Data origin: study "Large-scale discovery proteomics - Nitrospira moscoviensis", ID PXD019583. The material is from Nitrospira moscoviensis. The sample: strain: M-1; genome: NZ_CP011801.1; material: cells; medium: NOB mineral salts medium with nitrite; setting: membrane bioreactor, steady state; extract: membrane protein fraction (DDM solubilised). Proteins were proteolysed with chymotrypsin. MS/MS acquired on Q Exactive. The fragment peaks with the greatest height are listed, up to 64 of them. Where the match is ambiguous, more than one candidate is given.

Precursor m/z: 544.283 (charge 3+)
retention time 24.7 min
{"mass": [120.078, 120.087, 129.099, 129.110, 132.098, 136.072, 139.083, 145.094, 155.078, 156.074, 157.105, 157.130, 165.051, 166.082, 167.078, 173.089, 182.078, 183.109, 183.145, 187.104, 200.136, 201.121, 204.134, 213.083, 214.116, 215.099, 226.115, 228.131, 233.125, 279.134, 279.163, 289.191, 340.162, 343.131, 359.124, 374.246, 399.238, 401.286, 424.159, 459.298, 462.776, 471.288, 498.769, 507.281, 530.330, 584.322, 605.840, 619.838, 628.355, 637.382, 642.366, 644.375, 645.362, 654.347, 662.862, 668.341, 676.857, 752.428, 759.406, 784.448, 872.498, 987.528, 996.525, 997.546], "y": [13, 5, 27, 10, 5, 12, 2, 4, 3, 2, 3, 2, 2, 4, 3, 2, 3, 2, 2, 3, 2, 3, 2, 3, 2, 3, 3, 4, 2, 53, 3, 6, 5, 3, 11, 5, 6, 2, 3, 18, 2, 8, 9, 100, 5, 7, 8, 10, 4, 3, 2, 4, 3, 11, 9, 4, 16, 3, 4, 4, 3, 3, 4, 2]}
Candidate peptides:
1) RIEVRFPDPGANPY | highly likely, 90%
Modifications: none
Formula: C74H111N21O21
Theoretical neutral mass: 1629.8263 Da
Cleavages seen: 5 of 13
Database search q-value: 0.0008
Cleavage: one end was not made by the enzyme
Ions assigned:
279.134: y2
340.162: internal PGAN
399.238: b3
498.769: b8-NH3^2
507.281: b8^2
584.322: b10^2
619.838: b11^2
637.382: b5-NH3
668.341: b12-NH3^2
676.857: b12^2
784.448: b6-NH3
996.525: b8-NH3